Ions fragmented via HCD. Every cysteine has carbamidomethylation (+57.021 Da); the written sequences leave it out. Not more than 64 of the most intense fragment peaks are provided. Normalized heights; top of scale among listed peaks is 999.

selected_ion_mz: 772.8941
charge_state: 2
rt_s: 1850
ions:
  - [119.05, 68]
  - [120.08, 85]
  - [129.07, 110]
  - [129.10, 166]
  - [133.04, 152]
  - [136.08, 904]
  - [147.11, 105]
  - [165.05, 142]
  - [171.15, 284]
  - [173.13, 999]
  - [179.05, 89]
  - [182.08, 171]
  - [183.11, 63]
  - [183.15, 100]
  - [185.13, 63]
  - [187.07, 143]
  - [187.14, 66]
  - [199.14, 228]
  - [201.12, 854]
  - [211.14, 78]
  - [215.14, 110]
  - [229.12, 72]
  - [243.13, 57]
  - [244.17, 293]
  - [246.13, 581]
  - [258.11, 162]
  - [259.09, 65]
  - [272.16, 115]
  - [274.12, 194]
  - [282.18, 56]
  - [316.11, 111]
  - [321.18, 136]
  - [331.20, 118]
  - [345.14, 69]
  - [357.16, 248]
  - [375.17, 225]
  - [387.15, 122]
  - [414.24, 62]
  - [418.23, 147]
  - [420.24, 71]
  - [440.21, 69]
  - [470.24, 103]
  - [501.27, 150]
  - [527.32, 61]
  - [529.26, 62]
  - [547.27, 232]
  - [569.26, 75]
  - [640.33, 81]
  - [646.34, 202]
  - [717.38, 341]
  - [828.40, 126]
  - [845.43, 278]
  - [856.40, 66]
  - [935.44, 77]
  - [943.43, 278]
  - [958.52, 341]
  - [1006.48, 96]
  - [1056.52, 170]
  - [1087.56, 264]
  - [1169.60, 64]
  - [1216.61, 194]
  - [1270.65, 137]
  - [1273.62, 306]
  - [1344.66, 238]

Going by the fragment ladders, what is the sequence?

A neutral mass of 1543.774 Da follows from the precursor at m/z 772.8941 with charge 2+.

y ladder, starting at 19.018 for water plus a proton, read from the C-terminus:
y1 147.11: +128.09 = K
y2 244.17: +97.06 = P
y3 331.20: +87.03 = S
y4 418.23: +87.03 = S
y5 547.27: +129.04 = E
y6 646.34: +99.07 = V
y7 717.38: +71.04 = A
y8 845.43: +128.05 = Q
y9 958.52: +113.09 = L/I
y10 1087.56: +129.04 = E
y? 1273.62: +186.06 = a gap that fits W, or A + D, or E + G (order open)
y? 1344.66: +71.04 = A
Difference between MH+ and the last y ion: 200.12 = a gap that fits L/I + S, or T + V (order open)

b series (read from the N-terminus; start 1.007, a proton):
b2 201.12: +200.11 = a gap that fits L/I + S, or T + V (order open)
b3 272.16: +71.04 = A
b? 828.40: +556.24 = a stretch that the mass alone does not identify

These steps get as far as <200.11>A<186.06>ELQAVESSPK, leaving the gaps open. L = Leu or Ile.

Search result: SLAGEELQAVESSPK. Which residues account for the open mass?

SL weighs 200.116, for the gap of 200.11.
GE weighs 186.064, for the gap of 186.06.
Total: 1543.773 Da calculated, 1543.774 Da from the precursor.

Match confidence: confident
Annotated peaks: 129.07 = AG internal, 129.10 = y1-H2O, 147.11 = y1, 173.13 = a2, 183.11 = b2-H2O, 185.13 = LA internal, 187.07 = GE internal, 201.12 = b2, 215.14 = EL-CO internal, 229.12 = VE internal, 243.13 = EL internal, 244.17 = y2, 258.11 = AGE internal, 259.09 = EE internal, 272.16 = b3, 316.11 = GEE internal, 331.20 = y3, 387.15 = AGEE internal, 418.23 = y4, 440.21 = b5-H2O, 529.26 = y5-H2O, 547.27 = y5, 569.26 = b6-H2O, 646.34 = y6, 717.38 = y7, 828.40 = b8, 845.43 = y8, 958.52 = y9, 1087.56 = y10, 1273.62 = y12, 1344.66 = y13